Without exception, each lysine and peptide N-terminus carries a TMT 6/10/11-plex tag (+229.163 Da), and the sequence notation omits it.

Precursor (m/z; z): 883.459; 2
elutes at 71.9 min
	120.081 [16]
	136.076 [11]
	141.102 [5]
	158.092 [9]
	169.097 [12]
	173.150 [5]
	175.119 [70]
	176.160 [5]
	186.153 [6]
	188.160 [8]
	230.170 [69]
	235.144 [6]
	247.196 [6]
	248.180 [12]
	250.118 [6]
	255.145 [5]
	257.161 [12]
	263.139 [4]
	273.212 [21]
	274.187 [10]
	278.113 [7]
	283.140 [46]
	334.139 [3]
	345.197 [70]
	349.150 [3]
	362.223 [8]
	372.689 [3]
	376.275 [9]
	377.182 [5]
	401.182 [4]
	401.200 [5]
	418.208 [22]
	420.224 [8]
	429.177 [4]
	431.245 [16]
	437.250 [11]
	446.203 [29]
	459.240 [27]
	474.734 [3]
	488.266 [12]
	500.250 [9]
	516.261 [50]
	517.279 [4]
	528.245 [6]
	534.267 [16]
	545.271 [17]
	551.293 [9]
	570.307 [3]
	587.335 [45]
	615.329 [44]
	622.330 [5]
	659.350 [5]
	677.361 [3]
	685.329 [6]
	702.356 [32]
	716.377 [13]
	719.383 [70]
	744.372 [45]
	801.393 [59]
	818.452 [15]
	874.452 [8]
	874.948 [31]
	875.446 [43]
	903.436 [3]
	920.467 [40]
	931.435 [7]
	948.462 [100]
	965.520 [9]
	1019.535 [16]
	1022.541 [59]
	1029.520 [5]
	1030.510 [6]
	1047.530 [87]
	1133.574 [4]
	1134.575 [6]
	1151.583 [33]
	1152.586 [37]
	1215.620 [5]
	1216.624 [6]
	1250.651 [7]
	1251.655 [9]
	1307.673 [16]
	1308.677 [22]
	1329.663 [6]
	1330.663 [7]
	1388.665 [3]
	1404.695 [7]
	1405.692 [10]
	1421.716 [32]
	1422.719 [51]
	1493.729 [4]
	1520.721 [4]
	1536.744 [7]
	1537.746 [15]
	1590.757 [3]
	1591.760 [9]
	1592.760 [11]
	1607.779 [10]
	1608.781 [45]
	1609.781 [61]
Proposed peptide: DNGVEGFVPANYVR
Probability correct: 0.99
Mods: only the fixed ones
Chemical formula: C76[13C]4H121N20[15N]O24
Intensity explained: 82%
Source protein: Karst, isoform E (kst, A8JNJ6)
Protein positions: 922-935
Order taken from the database: none
Matched peaks: 120.081 (imm F), 136.076 (imm Y), 141.102 (int PA-CO), 158.092 (y1-NH3), 169.097 (int PA), 175.119 (y1), 230.170 (tag ion), 235.144 (int YV-CO), 250.118 (int NY-CO), 257.161 (y2-NH3), 263.139 (int YV), 274.187 (y2), 278.113 (int NY), 283.140 (int PAN), 334.139 (int EGF), 345.197 (b1), 349.150 (int ANY), 377.182 (int NYV), 420.224 (y3-NH3), 431.245 (a2), 437.250 (y3), 446.203 (int PANY), 459.240 (b2), 488.266 (a3), 516.261 (b3), 534.267 (y4-NH3), 545.271 (int PANYV), 551.293 (y4), 587.335 (a4), 615.329 (b4), 622.330 (y5), 702.356 (y6-NH3), 716.377 (a5), 719.383 (y6), 744.372 (b5), 801.393 (b6), 818.452 (y7), 874.452 (parent-H2O^2), 874.948 (parent-NH3^2), 875.446 (parent-NH3^2 isotope), 920.467 (a7), 931.435 (b7-NH3), 948.462 (b7), 965.520 (y8), 1019.535 (a8), 1022.541 (y9), 1029.520 (b8-H2O), 1030.510 (b8-NH3), 1047.530 (b8), 1133.574 (y10-H2O), 1134.575 (y10-H2O isotope), 1151.583 (y10), 1152.586 (y10 isotope), 1215.620 (b10), 1216.624 (b10 isotope), 1250.651 (y11), 1251.655 (y11 isotope), 1307.673 (y12), 1308.677 (y12 isotope), 1329.663 (b11), 1330.663 (b11 isotope), 1404.695 (y13-NH3), 1405.692 (y13-NH3 isotope), 1421.716 (y13), 1422.719 (y13 isotope)

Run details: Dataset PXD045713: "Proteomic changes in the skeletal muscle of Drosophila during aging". Sample: Drosophila melanogaster. Sample details: run type: fraction series; strain: w1118; material: thorax (skeletal muscle), male; mixed conditions: age 1 week and 8 weeks; fraction: 12. Proteolysis was carried out with trypsin. Mass spectrometer: Orbitrap Fusion. Fragmentation method: HCD.